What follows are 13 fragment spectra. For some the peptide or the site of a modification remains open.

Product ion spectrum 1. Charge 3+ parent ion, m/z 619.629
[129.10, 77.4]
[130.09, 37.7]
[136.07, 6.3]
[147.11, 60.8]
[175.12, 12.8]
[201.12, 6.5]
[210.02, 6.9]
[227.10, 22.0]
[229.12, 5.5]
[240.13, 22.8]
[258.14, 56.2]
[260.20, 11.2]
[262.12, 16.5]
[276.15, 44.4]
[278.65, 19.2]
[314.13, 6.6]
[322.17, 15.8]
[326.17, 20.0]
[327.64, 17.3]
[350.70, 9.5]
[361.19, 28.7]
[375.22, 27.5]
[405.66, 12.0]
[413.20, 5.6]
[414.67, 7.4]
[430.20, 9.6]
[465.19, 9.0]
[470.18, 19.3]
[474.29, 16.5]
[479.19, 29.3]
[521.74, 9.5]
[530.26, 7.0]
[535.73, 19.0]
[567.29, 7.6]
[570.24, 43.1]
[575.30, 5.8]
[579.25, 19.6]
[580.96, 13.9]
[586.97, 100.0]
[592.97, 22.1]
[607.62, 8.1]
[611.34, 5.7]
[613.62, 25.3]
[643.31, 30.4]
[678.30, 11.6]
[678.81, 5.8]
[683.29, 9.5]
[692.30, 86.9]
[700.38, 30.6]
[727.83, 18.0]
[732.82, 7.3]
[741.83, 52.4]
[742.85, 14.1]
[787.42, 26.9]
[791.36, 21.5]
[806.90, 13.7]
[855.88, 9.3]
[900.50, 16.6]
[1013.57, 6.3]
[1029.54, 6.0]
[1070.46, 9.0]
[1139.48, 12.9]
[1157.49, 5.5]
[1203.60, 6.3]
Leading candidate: SSRRS[+79.9663]SSELSPEVVEK - possible; else SS[+79.9663]RRSSSELSPEVVEK - unlikely; else S[+79.9663]SRRSSSELSPEVVEK - unlikely
The peaks do not settle the modification site.
Precursor neutral mass: 1855.865 Da
Peak labels under the best match:
mz,ion
147.11,y1
276.15,y2
375.22,y3
474.29,y4
700.38,y6
350.70,y6++
787.42,y7
900.50,y8
1029.54,y9
1203.60,y11
327.64,b5++
414.67,b7++
479.19,b8++
1070.46,b9
535.73,b9++
1157.49,b10
579.25,b10++
692.30,b12++
741.83,b13++
791.36,b14++
855.88,b15++
129.10,y1-H2O
130.09,y1-NH3
258.14,y2-H2O
278.65,b5-H3PO4++
322.17,b6-H3PO4++
405.66,b7-H2O++
430.20,b8-H3PO4++
470.18,b8-H2O++
1139.48,b10-H2O
530.26,b10-H3PO4++
570.24,b10-H2O++
683.29,b12-H2O++
732.82,b13-H2O++
806.90,b15-H3PO4++
586.97,prec-H3PO4+++
613.62,prec-H2O+++
201.12,internal-LS
227.10,internal-PE
229.12,internal-EV
314.13,internal-SPE
326.17,internal-PEV
413.20,internal-SPEV

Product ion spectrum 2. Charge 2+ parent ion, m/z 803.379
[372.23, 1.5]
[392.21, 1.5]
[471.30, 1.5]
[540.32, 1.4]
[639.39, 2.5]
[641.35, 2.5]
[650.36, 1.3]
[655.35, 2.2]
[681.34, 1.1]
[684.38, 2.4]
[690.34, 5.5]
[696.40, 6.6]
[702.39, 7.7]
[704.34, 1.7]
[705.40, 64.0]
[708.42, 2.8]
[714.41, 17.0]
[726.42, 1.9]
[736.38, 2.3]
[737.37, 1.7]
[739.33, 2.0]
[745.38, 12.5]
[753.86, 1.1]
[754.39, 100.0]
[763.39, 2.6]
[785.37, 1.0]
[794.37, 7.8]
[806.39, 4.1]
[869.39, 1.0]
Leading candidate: KSRVS[+79.9663]VS[+79.9663]PGRTSGK - probable
Formula: C59H110N22O26P2; Precursor neutral mass: 1604.743 Da
Peak labels:
mz,ion
392.21,y4
702.39,y7
869.39,y8
739.33,y13++
372.23,b3
471.30,b4
737.37,b6
684.38,y7-H2O
690.34,y13-H3PO4++
540.32,b5-H3PO4
639.39,b6-H3PO4
806.39,b7-H3PO4
681.34,b13-H3PO4++
754.39,prec-H3PO4++
794.37,prec-H2O++

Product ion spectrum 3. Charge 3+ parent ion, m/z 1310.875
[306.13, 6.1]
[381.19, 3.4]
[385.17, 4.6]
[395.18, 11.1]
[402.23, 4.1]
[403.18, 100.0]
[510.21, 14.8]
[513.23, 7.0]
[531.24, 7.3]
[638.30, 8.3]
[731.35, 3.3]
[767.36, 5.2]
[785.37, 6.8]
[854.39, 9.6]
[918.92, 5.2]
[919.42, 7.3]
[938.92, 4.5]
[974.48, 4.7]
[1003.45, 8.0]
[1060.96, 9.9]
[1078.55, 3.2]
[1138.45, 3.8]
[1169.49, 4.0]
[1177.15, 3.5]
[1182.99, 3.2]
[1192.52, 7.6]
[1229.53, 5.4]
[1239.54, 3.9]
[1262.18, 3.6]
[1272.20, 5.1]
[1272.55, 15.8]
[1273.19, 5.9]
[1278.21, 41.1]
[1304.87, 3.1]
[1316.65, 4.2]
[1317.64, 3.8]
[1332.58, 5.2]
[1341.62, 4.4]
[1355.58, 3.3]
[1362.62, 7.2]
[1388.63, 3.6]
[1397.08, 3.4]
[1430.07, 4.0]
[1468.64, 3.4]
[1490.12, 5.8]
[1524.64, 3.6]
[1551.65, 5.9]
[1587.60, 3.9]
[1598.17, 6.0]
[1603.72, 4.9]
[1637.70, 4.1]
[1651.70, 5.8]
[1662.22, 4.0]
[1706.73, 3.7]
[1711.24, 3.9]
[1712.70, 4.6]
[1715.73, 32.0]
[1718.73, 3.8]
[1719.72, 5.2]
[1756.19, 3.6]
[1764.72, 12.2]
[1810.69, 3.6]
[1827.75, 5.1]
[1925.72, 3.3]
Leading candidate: WAHDKFS[+79.9663]GEEGEIEDDESGTENREEKDSLQPSAE - confident
Formula: C159H237N44O71P; Precursor neutral mass: 3929.603 Da
Peak labels:
mz,ion
306.13,y3
403.18,y4
531.24,y5
731.35,y7
974.48,y9
938.92,y17++
1003.45,y18++
1060.96,y19++
1182.99,y21++
1239.54,y22++
1332.58,y24++
1397.08,y25++
1490.12,y27++
395.18,b3
510.21,b4
638.30,b5
785.37,b6
1810.69,b15
1925.72,b16
1764.72,b30++
385.17,y4-H2O
513.23,y5-H2O
1524.64,y28-H3PO4++
1598.17,y29-H3PO4++
1662.22,y30-H3PO4++
1719.72,y31-H3PO4++
767.36,b6-H2O
854.39,b7-H3PO4
1169.49,b10-H3PO4
1468.64,b13-H3PO4
1712.70,b15-H3PO4
1827.75,b16-H3PO4
1430.07,b25-H3PO4++
1551.65,b27-H3PO4++
1651.70,b29-H3PO4++
1756.19,b30-NH3++
1278.21,prec-H3PO4+++
1304.87,prec-H2O+++
381.19,internal-HDK

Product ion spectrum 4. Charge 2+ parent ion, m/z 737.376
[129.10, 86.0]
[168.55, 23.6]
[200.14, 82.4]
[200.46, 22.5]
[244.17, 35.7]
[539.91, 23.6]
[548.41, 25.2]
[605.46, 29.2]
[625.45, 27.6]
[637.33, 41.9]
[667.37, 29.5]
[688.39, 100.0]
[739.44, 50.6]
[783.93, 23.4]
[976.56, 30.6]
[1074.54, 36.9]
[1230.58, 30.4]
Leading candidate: unassigned
Precursor neutral mass: 1472.737 Da

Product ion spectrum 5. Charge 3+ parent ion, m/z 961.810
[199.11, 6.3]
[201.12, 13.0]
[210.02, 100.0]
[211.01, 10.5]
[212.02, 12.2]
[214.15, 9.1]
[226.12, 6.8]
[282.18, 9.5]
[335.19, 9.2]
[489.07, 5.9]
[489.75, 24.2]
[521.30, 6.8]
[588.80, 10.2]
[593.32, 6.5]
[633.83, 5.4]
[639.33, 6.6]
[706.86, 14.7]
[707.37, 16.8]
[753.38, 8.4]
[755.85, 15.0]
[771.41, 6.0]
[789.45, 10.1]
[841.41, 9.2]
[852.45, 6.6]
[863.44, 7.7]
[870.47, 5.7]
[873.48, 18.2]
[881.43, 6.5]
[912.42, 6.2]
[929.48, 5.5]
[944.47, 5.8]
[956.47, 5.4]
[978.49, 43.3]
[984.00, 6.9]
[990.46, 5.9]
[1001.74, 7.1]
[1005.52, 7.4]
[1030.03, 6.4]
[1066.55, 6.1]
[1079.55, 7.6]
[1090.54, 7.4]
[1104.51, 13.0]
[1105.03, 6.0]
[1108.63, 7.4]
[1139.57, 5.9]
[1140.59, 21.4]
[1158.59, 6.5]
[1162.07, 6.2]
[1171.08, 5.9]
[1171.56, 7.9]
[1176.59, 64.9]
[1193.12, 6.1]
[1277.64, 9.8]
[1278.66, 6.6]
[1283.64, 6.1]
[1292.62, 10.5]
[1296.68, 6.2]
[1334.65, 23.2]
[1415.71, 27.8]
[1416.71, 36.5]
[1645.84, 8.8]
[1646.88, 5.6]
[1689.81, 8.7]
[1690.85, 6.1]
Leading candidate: LSVGSVSSRPST[+79.9663]PTLGTPTPQTMSVSTK - possible; else LSVGSVSSRPS[+79.9663]TPTLGTPTPQTMSVSTK - unlikely; else LSVGSVS[+79.9663]SRPSTPTLGTPTPQTMSVSTK - unlikely
The peaks do not settle the modification site.
Precursor neutral mass: 2882.408 Da
Peak labels under the best match:
mz,ion
335.19,y3
521.30,y5
753.38,y7
881.43,y8
978.49,y9
489.75,y9++
1079.55,y10
1176.59,y11
588.80,y11++
1277.64,y12
639.33,y12++
1334.65,y13
1645.84,y16
1171.08,y22++
1292.62,y25++
201.12,b2
873.48,b9
863.44,y8-H2O
1158.59,y11-H2O
1162.07,y22-H2O++
282.18,b3-H2O
1140.59,b12-H3PO4
1689.81,b17-H2O
944.47,b19-H2O++
199.11,internal-PT
226.12,internal-PQ
1278.66,y12 isotope

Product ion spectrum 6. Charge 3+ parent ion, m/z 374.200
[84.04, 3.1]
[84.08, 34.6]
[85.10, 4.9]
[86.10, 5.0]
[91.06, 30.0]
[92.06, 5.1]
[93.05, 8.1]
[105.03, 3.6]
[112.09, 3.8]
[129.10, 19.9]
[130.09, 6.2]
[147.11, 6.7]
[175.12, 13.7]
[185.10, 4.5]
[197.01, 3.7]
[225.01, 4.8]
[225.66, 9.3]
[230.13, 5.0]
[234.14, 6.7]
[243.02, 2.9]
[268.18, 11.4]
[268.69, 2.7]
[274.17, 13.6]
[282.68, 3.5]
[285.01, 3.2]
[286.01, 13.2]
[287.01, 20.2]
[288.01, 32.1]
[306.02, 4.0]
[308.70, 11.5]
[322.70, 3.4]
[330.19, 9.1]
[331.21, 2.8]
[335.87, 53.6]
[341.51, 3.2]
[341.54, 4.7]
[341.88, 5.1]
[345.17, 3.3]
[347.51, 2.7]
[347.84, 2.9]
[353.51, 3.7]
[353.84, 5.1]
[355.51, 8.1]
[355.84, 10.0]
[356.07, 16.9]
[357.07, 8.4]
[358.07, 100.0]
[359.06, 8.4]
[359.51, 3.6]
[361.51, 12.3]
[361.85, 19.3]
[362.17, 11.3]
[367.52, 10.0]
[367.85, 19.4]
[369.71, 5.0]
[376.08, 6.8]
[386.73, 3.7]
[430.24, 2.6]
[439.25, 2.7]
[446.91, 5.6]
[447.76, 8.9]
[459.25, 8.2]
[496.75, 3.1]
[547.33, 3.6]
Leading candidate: none found
Precursor neutral mass: 1119.578 Da

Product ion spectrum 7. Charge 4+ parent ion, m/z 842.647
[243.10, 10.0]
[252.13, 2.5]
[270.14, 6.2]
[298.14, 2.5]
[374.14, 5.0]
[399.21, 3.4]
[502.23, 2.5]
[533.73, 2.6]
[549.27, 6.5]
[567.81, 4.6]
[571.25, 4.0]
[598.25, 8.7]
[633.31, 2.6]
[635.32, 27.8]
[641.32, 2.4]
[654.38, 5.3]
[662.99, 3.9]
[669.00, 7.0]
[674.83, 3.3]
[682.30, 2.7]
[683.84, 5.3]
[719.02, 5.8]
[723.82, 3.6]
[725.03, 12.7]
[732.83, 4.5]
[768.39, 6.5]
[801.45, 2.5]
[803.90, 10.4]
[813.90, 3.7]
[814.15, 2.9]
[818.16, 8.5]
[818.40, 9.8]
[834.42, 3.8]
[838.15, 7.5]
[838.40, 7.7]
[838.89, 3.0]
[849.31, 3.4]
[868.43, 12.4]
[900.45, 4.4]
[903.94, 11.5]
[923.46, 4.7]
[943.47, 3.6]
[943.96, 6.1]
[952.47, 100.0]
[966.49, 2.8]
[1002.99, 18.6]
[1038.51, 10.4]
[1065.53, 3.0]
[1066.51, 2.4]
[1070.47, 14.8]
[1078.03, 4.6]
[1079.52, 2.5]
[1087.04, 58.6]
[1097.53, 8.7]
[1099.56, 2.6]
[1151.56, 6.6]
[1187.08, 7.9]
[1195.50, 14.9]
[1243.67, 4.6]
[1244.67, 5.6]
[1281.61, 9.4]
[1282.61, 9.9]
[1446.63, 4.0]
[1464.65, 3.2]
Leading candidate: [+42.0106]-AEMKS[+79.9663]PTKAEPATPAEAAQSDRHSLLEHSR - probable
Formula: C137H224N43O52PS; Precursor neutral mass: 3366.559 Da
Peak labels:
mz,ion
399.21,y3
567.81,y9++
768.39,y13++
803.90,y14++
868.43,y15++
903.94,y16++
952.47,y17++
635.32,y17+++
1002.99,y18++
669.00,y18+++
1038.51,y19++
1087.04,y20++
725.03,y20+++
1151.56,y21++
1187.08,y22++
834.42,y23+++
900.45,y25+++
243.10,b2
374.14,b3
502.23,b4
533.73,b9++
1195.50,b10
598.25,b10++
682.30,b12++
1464.65,b13
732.83,b13++
943.47,y17-H2O++
943.96,y17-NH3++
1078.03,y20-H2O++
571.25,b5-H3PO4
849.31,b7-H2O
1097.53,b10-H3PO4
549.27,b10-H3PO4++
633.31,b12-H3PO4++
1446.63,b13-H2O
683.84,b13-H3PO4++
723.82,b13-H2O++
818.16,prec-H3PO4++++
838.15,prec-H2O++++
838.40,prec-NH3++++
252.13,internal-PAT-H2O
270.14,internal-PAT
298.14,internal-AEP
818.40,prec-H3PO4++++ isotope

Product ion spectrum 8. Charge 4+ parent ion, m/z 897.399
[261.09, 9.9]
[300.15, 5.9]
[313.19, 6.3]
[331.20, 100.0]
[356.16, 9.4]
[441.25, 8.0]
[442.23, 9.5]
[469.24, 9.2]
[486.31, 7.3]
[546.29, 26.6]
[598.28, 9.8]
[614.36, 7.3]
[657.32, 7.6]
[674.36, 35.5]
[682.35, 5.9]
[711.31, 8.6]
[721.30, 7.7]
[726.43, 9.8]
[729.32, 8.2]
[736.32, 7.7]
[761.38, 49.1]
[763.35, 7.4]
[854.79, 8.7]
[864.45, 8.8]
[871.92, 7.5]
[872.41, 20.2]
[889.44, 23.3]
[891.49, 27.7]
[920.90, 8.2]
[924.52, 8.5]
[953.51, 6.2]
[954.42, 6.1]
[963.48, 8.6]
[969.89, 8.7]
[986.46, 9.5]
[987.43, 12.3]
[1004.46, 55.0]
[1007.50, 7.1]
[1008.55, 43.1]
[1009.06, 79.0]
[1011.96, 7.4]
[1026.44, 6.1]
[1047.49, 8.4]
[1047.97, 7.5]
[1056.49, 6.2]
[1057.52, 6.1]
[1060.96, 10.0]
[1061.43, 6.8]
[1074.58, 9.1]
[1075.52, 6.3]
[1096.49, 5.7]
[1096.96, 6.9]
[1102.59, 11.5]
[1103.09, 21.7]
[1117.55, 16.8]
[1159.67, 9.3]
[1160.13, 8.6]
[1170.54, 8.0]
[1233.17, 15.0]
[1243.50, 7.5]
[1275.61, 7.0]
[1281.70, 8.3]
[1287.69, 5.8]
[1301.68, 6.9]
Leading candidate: unknown
Precursor neutral mass: 3585.567 Da

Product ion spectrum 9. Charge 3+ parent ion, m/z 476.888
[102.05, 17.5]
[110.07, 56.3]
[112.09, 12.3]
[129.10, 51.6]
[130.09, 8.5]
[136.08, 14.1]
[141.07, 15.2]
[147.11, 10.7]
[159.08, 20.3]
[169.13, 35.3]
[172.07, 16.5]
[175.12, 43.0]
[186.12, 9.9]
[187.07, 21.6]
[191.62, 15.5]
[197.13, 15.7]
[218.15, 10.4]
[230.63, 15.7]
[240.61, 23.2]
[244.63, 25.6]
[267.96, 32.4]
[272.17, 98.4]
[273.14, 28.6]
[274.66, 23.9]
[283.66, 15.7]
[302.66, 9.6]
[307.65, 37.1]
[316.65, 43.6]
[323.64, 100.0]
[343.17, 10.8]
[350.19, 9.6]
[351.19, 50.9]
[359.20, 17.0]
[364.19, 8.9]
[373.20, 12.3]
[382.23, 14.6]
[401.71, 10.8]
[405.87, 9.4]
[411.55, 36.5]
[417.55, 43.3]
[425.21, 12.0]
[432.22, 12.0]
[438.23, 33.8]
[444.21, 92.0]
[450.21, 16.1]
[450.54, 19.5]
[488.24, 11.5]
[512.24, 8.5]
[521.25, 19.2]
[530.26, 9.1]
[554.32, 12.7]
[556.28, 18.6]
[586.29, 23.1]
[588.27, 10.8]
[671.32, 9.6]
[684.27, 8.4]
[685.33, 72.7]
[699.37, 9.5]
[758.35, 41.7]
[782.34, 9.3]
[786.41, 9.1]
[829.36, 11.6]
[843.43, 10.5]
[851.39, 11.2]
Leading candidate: RGHHGSLGTSS[+79.9663]PR - possible; else RGHHGSLGTS[+79.9663]SPR - possible; else RGHHGSLGT[+79.9663]SSPR - unlikely
The peaks do not settle the modification site.
Precursor neutral mass: 1427.642 Da
Peak labels under the best match:
mz,ion
175.12,y1
272.17,y2
684.27,y6
351.19,b3
488.24,b4
244.63,b4++
273.14,b5++
316.65,b6++
373.20,b7++
401.71,b8++
586.29,y6-H3PO4
699.37,y7-H3PO4
350.19,y7-H3PO4++
786.41,y8-H3PO4
843.43,y9-H3PO4
307.65,b6-H2O++
364.19,b7-H2O++
530.26,b11-H3PO4++
359.20,internal-SLGT
110.07,Imm-H
112.09,Imm-R-NH3

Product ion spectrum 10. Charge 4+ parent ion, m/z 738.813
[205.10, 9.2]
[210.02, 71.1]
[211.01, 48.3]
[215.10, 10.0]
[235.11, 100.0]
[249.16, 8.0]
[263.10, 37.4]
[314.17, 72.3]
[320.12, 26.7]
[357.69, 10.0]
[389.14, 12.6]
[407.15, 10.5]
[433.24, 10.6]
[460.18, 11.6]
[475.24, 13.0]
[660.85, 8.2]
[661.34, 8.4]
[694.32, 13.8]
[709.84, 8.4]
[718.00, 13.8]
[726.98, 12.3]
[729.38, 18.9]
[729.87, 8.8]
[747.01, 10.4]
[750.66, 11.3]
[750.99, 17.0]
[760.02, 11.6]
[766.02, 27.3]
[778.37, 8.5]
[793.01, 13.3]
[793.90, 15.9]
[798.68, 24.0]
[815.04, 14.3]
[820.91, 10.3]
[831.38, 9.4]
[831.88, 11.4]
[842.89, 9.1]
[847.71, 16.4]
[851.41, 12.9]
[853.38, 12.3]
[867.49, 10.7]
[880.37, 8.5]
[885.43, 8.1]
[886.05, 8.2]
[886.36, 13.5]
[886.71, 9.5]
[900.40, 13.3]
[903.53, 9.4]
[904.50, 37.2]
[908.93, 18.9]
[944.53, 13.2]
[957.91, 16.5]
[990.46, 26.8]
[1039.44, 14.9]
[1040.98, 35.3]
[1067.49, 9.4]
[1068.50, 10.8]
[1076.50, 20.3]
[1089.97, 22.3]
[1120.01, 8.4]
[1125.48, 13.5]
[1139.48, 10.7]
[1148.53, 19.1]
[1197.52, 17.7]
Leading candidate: VVDFGSATYDDEHHS[+79.9663]TLVS[+79.9663]TRHYR - unlikely; else VVDFGSATYDDEHHSTLVS[+79.9663]T[+79.9663]RHYR - unlikely; else VVDFGSATYDDEHHS[+79.9663]T[+79.9663]LVSTRHYR - unlikely; else VVDFGSATYDDEHHS[+79.9663]TLVST[+79.9663]RHYR - unlikely
The peaks do not settle the modification site.
Precursor neutral mass: 2951.223 Da
Peak labels under the best match:
mz,ion
475.24,y3
880.37,y21+++
314.17,b3
357.69,y5-H2O++
709.84,y11-H3PO4++
778.37,y12-H3PO4++
842.89,y13-H3PO4++
900.40,y14-H3PO4++
957.91,y15-H3PO4++
1039.44,y16-H3PO4++
1089.97,y17-H3PO4++
1125.48,y18-H3PO4++
1197.52,y20-H3PO4++

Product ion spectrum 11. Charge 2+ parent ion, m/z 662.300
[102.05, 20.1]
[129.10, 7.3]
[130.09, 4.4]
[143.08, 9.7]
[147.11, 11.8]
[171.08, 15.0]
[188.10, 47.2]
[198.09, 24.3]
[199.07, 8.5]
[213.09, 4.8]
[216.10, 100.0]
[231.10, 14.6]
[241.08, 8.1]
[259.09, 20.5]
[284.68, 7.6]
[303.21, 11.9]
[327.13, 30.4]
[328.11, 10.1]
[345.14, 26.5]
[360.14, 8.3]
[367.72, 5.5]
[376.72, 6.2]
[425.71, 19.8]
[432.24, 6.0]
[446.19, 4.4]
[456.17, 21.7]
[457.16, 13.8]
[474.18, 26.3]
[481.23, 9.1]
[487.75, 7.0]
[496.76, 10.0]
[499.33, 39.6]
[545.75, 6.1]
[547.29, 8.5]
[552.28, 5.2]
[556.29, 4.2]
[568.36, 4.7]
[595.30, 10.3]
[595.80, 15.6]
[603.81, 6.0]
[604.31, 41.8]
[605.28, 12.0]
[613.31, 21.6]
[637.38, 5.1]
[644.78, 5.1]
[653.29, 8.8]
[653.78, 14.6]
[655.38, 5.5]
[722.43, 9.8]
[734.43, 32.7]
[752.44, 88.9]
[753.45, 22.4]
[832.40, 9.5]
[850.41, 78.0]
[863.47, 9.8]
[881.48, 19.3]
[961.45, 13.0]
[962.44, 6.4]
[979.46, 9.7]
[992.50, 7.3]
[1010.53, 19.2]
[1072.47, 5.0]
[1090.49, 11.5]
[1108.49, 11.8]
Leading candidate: NTEEPSS[+79.9663]PVRK - confident
Formula: C51H87N16O23P; Precursor neutral mass: 1322.585 Da
Peak labels:
mz,ion
147.11,y1
303.21,y2
499.33,y4
850.41,y7
425.71,y7++
979.46,y8
1108.49,y9
605.28,y10++
216.10,b2
345.14,b3
474.18,b4
129.10,y1-H2O
130.09,y1-NH3
568.36,y5-H3PO4
284.68,y5-H3PO4++
655.38,y6-H3PO4
752.44,y7-H3PO4
832.40,y7-H2O
376.72,y7-H3PO4++
881.48,y8-H3PO4
961.45,y8-H2O
962.44,y8-NH3
481.23,y8-H2O++
1010.53,y9-H3PO4
1090.49,y9-H2O
545.75,y9-H2O++
556.29,y10-H3PO4++
198.09,b2-H2O
199.07,b2-NH3
327.13,b3-H2O
328.11,b3-NH3
456.17,b4-H2O
457.16,b4-NH3
188.10,a2
446.19,a4
613.31,prec-H3PO4++
653.29,prec-H2O++
653.78,prec-NH3++
213.09,internal-TE-H2O
231.10,internal-TE
241.08,internal-EE-H2O
259.09,internal-EE
360.14,internal-TEE
102.05,Imm-E
753.45,y7-H3PO4 isotope

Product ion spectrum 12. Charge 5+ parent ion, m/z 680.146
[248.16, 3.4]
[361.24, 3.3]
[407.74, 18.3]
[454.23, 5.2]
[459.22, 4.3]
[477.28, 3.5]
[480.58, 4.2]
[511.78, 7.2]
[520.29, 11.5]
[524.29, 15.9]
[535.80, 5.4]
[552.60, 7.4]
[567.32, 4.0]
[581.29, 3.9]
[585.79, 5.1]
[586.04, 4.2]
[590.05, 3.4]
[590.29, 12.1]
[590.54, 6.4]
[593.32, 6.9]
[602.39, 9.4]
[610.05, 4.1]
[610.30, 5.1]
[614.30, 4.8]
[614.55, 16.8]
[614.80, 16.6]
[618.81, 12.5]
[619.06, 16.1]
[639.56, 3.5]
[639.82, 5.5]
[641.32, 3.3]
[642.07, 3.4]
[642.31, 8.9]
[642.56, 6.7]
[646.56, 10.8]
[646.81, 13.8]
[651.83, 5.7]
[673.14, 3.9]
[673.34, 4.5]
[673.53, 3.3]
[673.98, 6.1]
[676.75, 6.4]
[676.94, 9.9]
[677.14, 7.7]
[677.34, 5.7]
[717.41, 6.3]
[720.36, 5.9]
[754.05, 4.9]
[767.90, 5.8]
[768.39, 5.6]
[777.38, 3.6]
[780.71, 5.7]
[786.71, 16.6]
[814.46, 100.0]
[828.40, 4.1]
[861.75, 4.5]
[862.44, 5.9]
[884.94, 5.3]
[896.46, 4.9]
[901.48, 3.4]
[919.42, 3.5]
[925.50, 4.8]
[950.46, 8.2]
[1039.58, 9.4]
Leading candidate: unassigned
Precursor neutral mass: 3395.694 Da

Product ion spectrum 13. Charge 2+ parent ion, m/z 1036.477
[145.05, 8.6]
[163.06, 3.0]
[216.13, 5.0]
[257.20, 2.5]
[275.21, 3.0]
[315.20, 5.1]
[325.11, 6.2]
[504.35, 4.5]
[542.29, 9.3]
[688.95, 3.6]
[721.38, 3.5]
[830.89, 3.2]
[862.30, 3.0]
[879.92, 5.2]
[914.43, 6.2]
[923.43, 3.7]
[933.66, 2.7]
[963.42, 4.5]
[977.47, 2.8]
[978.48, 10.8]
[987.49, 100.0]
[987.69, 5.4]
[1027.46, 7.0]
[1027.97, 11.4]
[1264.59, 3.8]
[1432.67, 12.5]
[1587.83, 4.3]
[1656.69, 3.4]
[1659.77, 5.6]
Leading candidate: unknown
Precursor neutral mass: 2070.939 Da

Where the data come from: The origin of the sample is Mus musculus. The instrument was Q Exactive Plus.